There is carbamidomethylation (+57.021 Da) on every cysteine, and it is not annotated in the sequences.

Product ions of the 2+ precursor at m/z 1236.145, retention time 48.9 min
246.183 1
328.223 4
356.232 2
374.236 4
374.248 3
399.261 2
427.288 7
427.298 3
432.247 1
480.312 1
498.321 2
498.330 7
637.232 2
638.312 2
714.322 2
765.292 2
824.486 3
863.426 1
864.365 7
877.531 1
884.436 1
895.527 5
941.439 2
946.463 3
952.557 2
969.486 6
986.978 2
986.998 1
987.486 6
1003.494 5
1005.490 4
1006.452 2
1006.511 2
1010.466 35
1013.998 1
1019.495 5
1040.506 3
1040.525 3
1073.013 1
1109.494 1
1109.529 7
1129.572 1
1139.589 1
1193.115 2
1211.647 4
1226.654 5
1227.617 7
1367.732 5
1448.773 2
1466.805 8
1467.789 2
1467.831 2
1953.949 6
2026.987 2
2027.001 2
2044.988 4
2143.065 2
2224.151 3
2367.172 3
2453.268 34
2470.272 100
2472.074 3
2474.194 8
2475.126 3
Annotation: {"y2 +VK": 246.18, "y8": 1005.49, "y18(2+)": 987.49, "y19 +A": 2044.99, "b3 +TLI": 328.22, "b4 +V": 427.29, "b5 +A": 498.33, "b8 +PQT": 824.49, "b9 +A": 895.53, "b10 +G": 952.56, "b12 +CV": 1211.65, "b14 +GV": 1367.73, "b15 +V": 1466.81, "y19-18": 2026.99, "y19-18(2+)": 1014.00, "b5-18": 480.31, "b9-18": 877.53, "b15-18": 1448.77, "precursor-17(2+)": 1227.62}
Proposed sequence: TLIVAPQTAGCVGVVPMQ[Deamidated]CLQ[Deamidated]VK (25%); else TLIVAPQTAGCVGVVPMQ[Deamidated]CLQVK picked at isotope +1 (20%)
The 1 Da shift has two readings: isotope or deamidation.
Neutral mass: 2470.275 Da

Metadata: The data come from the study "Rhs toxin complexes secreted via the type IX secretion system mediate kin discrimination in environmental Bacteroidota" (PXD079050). The specimen is from Chryseobacterium nematophagum. The protease here was trypsin. Measurements were performed with timsTOF HT as the instrument.